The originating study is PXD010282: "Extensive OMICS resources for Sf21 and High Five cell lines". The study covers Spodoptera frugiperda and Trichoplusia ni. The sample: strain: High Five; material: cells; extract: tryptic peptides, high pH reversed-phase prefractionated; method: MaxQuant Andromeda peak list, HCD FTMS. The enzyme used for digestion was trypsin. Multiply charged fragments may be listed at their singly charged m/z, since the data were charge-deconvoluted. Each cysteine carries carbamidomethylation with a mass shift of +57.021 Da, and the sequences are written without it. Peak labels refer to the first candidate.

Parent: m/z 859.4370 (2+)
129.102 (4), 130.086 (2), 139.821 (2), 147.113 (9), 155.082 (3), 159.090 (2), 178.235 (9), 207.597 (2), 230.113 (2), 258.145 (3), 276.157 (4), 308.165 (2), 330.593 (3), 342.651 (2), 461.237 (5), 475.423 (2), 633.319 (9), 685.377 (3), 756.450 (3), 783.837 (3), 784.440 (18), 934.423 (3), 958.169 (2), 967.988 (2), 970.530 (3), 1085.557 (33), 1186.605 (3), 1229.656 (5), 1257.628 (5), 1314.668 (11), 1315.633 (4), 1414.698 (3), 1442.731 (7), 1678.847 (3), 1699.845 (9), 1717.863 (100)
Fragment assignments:
  147.113 y1 +K
  276.157 y2 +E
  461.237 y4 +GQ
  633.319 y6 +TA
  934.423 y8 +WD
  155.082 b2 +GP
  685.377 b6
  784.440 b7 +V
  970.530 b8 +W
  1085.557 b9 +D
  1186.605 b10 +T
  1257.628 b11 +A
  1314.668 b12 +G
  1442.731 b13 +Q
  129.102 y1-H2O
  130.086 y1-NH3
  258.145 y2-H2O
  756.450 a7
  1717.863 p
  230.113 int(TAG)
  159.090 Imm-W
Candidate peptides: {"GPIRFNVWDTAGQEK": "99%"}
Modified residues: none
Formula: C77H116N22O23
Matched intensity: 82%
Cleavages seen: 10 of 14
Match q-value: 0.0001
Protein's organism: Spodoptera frugiperda
Precursor neutral mass: 1716.859 Da